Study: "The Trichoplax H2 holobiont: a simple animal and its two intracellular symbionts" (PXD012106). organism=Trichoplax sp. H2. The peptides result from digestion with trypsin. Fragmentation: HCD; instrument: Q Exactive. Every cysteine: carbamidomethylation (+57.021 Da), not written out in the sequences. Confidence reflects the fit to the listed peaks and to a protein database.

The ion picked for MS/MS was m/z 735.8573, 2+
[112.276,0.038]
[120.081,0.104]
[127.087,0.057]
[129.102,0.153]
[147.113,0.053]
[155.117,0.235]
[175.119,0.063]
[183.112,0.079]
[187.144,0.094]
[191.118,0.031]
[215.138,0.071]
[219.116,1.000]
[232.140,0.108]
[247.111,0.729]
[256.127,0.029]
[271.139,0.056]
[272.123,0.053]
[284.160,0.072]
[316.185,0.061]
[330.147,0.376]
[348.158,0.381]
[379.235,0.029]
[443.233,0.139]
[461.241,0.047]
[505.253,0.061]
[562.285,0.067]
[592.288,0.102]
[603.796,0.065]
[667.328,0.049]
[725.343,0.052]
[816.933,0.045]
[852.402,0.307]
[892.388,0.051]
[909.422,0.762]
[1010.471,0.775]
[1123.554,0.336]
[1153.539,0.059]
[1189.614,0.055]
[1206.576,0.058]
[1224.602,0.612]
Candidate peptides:
1. M(ox)VTLTGPYSCIGR | very high, 99%
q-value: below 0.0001
From protein: Superoxide dismutase [Cu-Zn] (TRIADDRAFT_38351, B3S9R7)
Location: 103-115
Neutral mass: 1469.700 Da
Order taken from the database: M1-V2, P7-Y8, C10-I11
Interpreted peaks:
m/z 219.12: a2
m/z 1010.47: y9
m/z 909.42: y8
m/z 247.11: b2
m/z 1224.60: y11
m/z 348.16: b3
m/z 330.15: b3-18
m/z 1123.55: y10
m/z 852.40: y7
m/z 443.23: b4-18
m/z 232.14: y2
m/z 592.29: y5
m/z 187.14: internal TL-28
m/z 183.11: b2-64
m/z 284.16: b3-64
m/z 215.14: internal TL
m/z 562.29: b5
m/z 603.80: y11-18^2
m/z 175.12: y1
m/z 316.19: internal TLT
m/z 505.25: y4
m/z 892.39: y8-17
m/z 461.24: b4
m/z 256.13: internal TGP